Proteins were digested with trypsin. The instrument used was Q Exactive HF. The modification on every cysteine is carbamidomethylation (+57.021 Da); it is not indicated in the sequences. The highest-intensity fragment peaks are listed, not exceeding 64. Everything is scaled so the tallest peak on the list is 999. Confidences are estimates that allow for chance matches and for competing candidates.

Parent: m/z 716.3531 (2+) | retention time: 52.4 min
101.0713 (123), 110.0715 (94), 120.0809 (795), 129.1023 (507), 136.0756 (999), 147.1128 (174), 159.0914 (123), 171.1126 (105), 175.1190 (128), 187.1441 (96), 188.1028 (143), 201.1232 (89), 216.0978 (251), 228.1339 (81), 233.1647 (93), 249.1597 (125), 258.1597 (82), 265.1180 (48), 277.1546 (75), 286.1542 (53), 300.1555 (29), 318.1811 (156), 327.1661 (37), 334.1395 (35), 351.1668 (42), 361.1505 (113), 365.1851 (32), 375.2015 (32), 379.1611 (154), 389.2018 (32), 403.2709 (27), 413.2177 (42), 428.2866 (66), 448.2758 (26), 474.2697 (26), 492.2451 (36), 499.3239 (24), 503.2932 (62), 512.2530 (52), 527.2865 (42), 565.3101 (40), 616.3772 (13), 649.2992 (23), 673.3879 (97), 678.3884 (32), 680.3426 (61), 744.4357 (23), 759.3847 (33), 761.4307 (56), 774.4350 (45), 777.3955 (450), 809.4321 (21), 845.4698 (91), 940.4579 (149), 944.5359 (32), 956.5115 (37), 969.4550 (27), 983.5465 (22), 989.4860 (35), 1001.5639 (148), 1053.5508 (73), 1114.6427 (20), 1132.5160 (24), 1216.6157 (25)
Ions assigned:
* 147.1128 = y1
* 365.1851 = y3
* 512.2530 = y4
* 680.3426 = y6
* 777.3955 = y7
* 389.2018 = y7++
* 940.4579 = y8
* 1053.5508 = y9
* 1216.6157 = y10
* 216.0978 = b2
* 379.1611 = b3
* 492.2451 = b4
* 129.1023 = y1-H2O
* 759.3847 = y7-H2O
* 361.1505 = b3-H2O
* 188.1028 = a2
* 351.1668 = a3
* 249.1597 = int. YI-CO
* 265.1180 = int. TY
* 277.1546 = int. YI
* 413.2177 = int. PPAF
* 120.0809 = immonium F
* 136.0756 = immonium Y
Call: NTYIYPPAFSMK
Conf.: 99%
Next best: none close
PTMs: none | Chemical formula: C68H98N14O18S | Calculated monoisotopic mass: 1430.6904 Da | Mass error: +0.9 ppm | Share of listed intensity explained: 65% | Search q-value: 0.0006 | Observed mass: 1430.692 Da | Residues whose order the peaks leave open: N1-T2, P7-A8, S10-M11